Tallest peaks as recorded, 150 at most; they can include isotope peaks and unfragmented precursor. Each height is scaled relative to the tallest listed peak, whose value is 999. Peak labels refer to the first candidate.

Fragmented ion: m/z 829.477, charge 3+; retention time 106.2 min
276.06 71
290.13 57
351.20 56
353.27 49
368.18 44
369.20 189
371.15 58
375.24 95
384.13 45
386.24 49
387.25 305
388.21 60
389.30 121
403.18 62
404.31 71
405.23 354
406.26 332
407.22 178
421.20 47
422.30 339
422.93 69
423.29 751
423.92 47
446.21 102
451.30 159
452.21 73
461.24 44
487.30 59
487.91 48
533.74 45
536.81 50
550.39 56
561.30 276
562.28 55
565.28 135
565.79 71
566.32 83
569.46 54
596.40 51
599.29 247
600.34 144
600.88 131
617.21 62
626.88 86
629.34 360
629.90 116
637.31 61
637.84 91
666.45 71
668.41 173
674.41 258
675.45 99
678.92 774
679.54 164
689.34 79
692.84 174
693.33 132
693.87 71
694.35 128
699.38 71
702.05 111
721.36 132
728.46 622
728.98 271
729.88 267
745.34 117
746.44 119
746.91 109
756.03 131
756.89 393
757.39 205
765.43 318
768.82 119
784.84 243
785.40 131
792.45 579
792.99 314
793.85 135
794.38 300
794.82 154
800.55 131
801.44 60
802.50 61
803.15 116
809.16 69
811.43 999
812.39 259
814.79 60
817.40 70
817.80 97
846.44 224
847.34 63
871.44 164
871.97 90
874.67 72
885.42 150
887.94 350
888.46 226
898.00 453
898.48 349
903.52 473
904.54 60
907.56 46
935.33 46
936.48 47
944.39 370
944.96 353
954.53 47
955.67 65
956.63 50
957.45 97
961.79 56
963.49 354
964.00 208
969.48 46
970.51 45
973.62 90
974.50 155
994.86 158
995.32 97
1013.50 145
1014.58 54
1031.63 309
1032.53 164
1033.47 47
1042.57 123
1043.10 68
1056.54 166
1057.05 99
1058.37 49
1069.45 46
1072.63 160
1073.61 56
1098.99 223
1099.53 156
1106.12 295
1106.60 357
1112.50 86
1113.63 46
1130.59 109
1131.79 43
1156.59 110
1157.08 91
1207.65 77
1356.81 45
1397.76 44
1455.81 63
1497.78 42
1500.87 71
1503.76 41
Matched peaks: 276.06 = y2+ +TR | 375.24 = y3+ +V | 446.21 = y4+ +A | 561.30 = y5+ +D | 674.41 = y6+ +L | 745.34 = y7+ +A | 846.44 = y8+ +T | 903.52 = y9+ +G | 974.50 = y10+ +A | 1031.63 = y11+ +G | 1130.59 = y12+ +V | 874.67 = b5+ | 973.62 = b6+ +V | 1072.63 = b7+ +V | 1356.81 = b11+ | 678.92 = b11++ | 1455.81 = b12+ +V | 728.46 = b12++ | 756.89 = b13++ +G | 792.45 = b14++ +A | 871.44 = b16++ +GT | 963.49 = b18++ +AL | 1056.54 = b20++ +DA | 1106.60 = b21++ +V | 1156.59 = b22++ +T | 885.42 = y9-H2O+ | 957.45 = y10-NH3+ | 898.00 = b17-H2O++ | 562.28 = y5+ iso1 | 675.45 = y6+ iso1 | 847.34 = y8+ iso1 | 904.54 = y9+ iso1 | 1032.53 = y11+ iso1 | 1073.61 = b7+ iso1 | 1131.79 = y12+ iso1
Top hit: (+304.21)-ELDVLVVGAGVVGAGTALDAVTR
Probability correct: 0.99
Elemental formula: C103[13C]7H189N27[15N]2O35; Intensity explained: 32%; Cleavages seen: 15 of 22; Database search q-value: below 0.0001; Source protein: glycerol-3-phosphate dehydrogenase (KY5_4861, A0A291QDU9); Species: Streptomyces formicae; Neutral mass: 2485.409 Da

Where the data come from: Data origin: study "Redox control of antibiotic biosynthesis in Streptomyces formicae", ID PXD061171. The origin of the sample is Streptomyces formicae. Experimental condition: material: whole-cell biomass; medium: SFM agar; time: 5 days growth. The peptides come from proteins digested with trypsin. Fragmentation was carried out by CID, with Orbitrap Eclipse as the instrument. The fragment scans are low resolution (about ±0.5 m/z).